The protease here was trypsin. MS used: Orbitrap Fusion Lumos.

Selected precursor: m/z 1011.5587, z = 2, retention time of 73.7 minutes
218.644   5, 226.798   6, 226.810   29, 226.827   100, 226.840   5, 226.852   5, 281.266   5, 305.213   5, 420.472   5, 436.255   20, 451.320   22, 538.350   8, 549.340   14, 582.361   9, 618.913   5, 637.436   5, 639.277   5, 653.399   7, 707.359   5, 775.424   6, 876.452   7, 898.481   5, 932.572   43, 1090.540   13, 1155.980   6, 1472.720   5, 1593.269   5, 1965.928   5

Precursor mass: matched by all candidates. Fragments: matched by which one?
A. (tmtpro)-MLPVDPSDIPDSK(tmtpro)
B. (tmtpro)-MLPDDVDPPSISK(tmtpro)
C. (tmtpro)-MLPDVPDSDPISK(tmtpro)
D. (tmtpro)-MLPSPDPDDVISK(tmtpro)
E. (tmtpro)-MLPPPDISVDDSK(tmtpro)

(tmtpro)-MLPDDVDPPSISK(tmtpro) (B).

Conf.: 0.99
Fragment assignments: {"305.213": "whole tag", "436.255": "b1", "451.320": "y1", "538.350": "y2", "549.340": "b2", "876.452": "b5", "932.572": "y6", "1090.540": "b7"}